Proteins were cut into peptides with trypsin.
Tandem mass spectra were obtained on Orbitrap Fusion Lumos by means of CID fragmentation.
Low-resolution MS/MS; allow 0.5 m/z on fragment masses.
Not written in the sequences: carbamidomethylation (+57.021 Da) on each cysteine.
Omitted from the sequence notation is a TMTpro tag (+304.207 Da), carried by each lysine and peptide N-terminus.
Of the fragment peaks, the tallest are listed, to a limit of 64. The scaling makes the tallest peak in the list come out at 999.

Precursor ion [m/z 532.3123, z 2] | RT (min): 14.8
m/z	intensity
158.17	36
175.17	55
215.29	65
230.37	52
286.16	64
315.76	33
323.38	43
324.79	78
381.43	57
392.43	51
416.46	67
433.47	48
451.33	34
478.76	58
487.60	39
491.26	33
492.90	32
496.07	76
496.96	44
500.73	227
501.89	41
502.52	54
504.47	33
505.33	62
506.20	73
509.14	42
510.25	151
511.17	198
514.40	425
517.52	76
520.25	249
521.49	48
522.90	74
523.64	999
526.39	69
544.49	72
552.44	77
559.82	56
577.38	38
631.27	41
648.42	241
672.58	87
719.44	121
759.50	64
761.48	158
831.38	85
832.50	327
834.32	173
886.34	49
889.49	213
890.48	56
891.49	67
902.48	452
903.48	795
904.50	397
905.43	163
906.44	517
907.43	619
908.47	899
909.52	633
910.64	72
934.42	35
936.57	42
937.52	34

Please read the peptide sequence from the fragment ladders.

Charge 2+ and m/z 532.3123 put the neutral mass of the precursor at 1062.610 Da.

From the C-terminus, the y series, with water plus one proton (19.018) as its origin:
y1 175.17: +156.15 = R
y? 544.49: +369.32 = a stretch that the mass alone does not identify
y? 672.58: +128.09 = Q
Interval from the last y ion to the full peptide (MH+): 391.04 = S with the terminal +304.21

b series, N-terminal end first, starting from the mass of a proton (1.007):
b2 520.25: +519.24 = tentatively N + T, or Q + S, after taking off the terminal +304.21, order unknown
b3 577.38: +57.13 = G
b4 648.42: +71.04 = A
b5 761.48: +113.06 = L/I
b6 832.50: +71.02 = A
b7 889.49: +56.99 = G
Last b ion to MH+ minus water: 156.12 = R

The peptide comes out as SQGALAGR, calculated mass 1062.611 Da. The steps do not tell L from I, so the letters chosen there are not shown by the ladders.

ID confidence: very strong, 99%
Fragment ions: 175.17 [y1], 544.49 [y6], 672.58 [y7], 520.25 [b2], 577.38 [b3], 648.42 [b4], 761.48 [b5], 832.50 [b6], 889.49 [b7], 158.17 [y1-NH3], 286.16 [y3-NH3], 631.27 [b4-NH3], 523.64 [precursor-H2O²⁺], 890.48 [b7 isotope]